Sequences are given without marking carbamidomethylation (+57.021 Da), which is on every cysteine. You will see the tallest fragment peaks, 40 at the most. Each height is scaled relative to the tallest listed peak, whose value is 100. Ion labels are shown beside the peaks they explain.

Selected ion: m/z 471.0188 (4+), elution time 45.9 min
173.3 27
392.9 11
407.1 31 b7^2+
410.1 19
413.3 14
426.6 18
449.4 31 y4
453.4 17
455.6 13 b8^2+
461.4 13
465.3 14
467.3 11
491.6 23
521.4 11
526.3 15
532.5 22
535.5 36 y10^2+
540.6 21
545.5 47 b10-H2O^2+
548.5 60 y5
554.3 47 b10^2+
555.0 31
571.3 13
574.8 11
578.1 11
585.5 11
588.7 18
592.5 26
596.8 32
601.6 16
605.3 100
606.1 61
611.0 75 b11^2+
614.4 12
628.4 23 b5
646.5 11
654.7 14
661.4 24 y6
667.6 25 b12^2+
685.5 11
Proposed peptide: DARREALPPTIIVSSQK 0.90
Modified residues: none
Calculated monoisotopic mass: 1880.0480 Da
Mass error: -1.0 ppm
Explained intensity: 40%
Cleavages seen: 7 of 16
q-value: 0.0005
Protein match: NADH dehydrogenase [ubiquinone] 1 alpha subcomplex subunit 7 (NDUFA7, A0ABM5ELT4)
Protein positions: 58-74
Protein's organism: Pogona vitticeps
Observed mass: 1880.046 Da
Residues whose order the peaks leave open: D1-E5, A6-L7, P9-T10, S14-K17

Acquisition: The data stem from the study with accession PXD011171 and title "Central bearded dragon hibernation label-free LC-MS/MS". The specimen is from Pogona vitticeps. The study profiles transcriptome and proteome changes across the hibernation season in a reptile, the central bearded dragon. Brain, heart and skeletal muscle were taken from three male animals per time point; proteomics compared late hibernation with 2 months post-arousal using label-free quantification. Digest: trypsin. Spectra were acquired on Orbitrap Fusion Lumos. MS2 resolution: low (0.5 m/z tolerance).